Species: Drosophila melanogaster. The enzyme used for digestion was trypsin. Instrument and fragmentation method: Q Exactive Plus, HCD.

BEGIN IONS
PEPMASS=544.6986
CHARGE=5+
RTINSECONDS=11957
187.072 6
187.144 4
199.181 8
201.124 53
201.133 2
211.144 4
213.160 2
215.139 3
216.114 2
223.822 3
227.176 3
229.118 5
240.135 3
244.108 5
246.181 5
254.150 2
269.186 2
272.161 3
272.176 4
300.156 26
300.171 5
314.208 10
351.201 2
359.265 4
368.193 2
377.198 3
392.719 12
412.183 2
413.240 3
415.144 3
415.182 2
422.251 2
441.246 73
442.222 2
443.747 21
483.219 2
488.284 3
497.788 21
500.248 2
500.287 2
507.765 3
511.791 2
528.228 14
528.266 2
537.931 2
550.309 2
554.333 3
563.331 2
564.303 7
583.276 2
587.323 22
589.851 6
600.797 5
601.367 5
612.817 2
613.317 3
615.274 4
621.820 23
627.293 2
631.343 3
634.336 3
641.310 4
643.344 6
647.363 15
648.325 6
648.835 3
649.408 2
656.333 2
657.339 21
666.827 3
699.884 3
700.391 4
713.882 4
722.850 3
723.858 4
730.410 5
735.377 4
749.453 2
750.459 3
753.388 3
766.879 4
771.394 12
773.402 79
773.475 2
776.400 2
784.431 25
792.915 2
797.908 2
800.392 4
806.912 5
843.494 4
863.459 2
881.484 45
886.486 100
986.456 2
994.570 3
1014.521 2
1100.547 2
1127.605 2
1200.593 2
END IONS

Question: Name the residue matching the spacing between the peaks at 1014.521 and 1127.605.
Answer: Measured gap 113.084 versus residue mass 113.084: a match to leucine or isoleucine (L/I).

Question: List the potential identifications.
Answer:
1. KEGNADGKTLIDALDAILPPARPTDK	99%

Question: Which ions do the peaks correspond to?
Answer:
| m/z | ion |
|---|---|
| 784.431 | y(7) |
| 392.719 | y(7)^2+ |
| 881.484 | y(8) |
| 441.246 | y(8)^2+ |
| 994.570 | y(9) |
| 497.788 | y(9)^2+ |
| 554.333 | y(10)^2+ |
| 589.851 | y(11)^2+ |
| 647.363 | y(12)^2+ |
| 500.248 | b(5) |
| 615.274 | b(6) |
| 800.392 | b(8) |
| 1014.521 | b(10) |
| 507.765 | b(10)^2+ |
| 1127.605 | b(11) |
| 564.303 | b(11)^2+ |
| 621.820 | b(12)^2+ |
| 657.339 | b(13)^2+ |
| 713.882 | b(14)^2+ |
| 771.394 | b(15)^2+ |
| 806.912 | b(16)^2+ |
| 863.459 | b(17)^2+ |
| 240.135 | b(2)-H2O |
| 412.183 | b(4)-NH3 |
| 483.219 | b(5)-NH3 |
| 612.817 | b(12)-H2O^2+ |
| 797.908 | b(16)-H2O^2+ |
| 187.072 | int. EG |
| 187.144 | int. TL-CO |
| 199.181 | int. LI-CO |
| 211.144 | int. LP |
| 215.139 | int. TL |
| 227.176 | int. LI |
| 229.118 | int. ID |
| 300.156 | int. IDA |
| 413.240 | int. LIDA |
| 415.182 | int. DALD |
| 422.251 | int. PPAR |
| 613.317 | b(12)-H2O^2+ isotope |
Probable co-eluting peptide: SLIWC(nem)IVK [z=2] - b(2) 201.124, y(2) 246.181, b(3) 314.208, y(3) 359.265, b(4) 500.287, y(4) 587.323, y(5) 773.402, y(6) 886.486